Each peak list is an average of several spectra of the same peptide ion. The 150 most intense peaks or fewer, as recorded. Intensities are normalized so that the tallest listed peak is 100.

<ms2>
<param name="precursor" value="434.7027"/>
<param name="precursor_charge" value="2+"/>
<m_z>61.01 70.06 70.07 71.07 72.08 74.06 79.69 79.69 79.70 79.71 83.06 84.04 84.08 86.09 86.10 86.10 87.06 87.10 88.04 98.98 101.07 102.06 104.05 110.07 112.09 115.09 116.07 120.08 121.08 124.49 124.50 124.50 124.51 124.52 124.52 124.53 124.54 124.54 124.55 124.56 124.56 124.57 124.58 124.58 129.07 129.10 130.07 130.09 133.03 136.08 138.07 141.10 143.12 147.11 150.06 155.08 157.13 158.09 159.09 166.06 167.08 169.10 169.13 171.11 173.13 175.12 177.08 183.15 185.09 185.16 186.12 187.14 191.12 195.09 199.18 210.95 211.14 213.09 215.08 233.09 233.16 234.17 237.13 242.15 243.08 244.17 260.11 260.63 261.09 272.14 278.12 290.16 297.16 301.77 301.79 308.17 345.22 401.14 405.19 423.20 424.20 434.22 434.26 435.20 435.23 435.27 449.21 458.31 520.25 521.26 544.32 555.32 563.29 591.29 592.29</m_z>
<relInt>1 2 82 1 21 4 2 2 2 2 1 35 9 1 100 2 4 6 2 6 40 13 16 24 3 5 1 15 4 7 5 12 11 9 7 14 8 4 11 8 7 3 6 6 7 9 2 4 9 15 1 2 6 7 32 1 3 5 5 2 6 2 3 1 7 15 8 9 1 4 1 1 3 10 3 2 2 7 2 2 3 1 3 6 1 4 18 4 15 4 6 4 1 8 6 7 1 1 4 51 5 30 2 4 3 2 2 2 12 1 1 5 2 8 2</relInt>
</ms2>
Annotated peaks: 150.06 y1, 278.12 y2, 195.09 b2, 308.17 b3, 423.20 b4, 520.25 b5, 260.63 b5^2+, 591.29 b6, 260.11 y2-18, 261.09 y2-17, 177.08 b2-18, 290.16 b3-18, 405.19 b4-18, 563.29 a6, 141.10 int. PA-28, 143.12 int. GL-28, 169.10 int. PA, 171.11 int. GL, 185.09 int. DP-28, 213.09 int. DP, 297.16 int. PAQ, 70.07 imm P, 84.04 imm Q-17, 86.10 imm L/I, 88.04 imm D, 101.07 imm Q, 104.05 imm M, 110.07 imm H, 71.07 imm P M+1, 87.10 imm L/I M+1, 424.20 b4 M+1, 521.26 b5 M+1, 592.29 b6 M+1
First choice: HGLDPAQM (prob. 99%)
Elemental formula: C36H57N11O12S | Calculated monoisotopic mass: 867.3909 Da | Explained intensity: 54% | Species: Escherichia coli | Order taken from the database: H1-G2

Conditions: The analysed material came from Escherichia coli. Ions fragmented via HCD.